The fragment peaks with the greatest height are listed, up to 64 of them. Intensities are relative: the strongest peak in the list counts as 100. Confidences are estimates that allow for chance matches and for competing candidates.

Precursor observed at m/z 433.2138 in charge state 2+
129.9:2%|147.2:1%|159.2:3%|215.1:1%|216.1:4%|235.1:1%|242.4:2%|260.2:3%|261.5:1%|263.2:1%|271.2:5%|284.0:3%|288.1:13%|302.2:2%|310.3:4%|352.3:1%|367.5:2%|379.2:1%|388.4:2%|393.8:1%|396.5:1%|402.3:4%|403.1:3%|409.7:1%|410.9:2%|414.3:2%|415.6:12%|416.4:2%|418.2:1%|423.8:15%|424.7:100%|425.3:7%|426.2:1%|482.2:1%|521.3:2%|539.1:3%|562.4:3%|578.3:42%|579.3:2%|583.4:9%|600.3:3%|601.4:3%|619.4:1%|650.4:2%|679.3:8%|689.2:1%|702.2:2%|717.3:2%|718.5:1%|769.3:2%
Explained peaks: {"260.2": "a2", "288.1": "b2", "310.3": "y2", "521.3": "y5", "578.3": "y6", "579.3": "y6 isotope", "679.3": "y7"}
Top candidate: WTGPGGYK
Probability: 0.99
Competing matches: none in contention
PTMs: none
Formula: C41H56N10O11
Explained intensity: 25%
Bonds covered: 4 of 7
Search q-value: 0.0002
Measured neutral mass: 864.413 Da
Residues the ladder does not order: P4-G6, Y7-K8

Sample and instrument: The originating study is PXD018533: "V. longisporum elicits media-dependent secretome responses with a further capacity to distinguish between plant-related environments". The origin of the sample is Verticillium longisporum. Conditions of this sample: strain: Vl43; material: culture supernatant (exoproteome); medium: simulated xylem medium; time: 4 days in test medium after 4 days pre-culture. Peptides were generated by digestion with trypsin. Instrument and fragmentation method: LTQ Orbitrap Velos, CID. Fragment masses are of low resolution, good to about 0.5 m/z.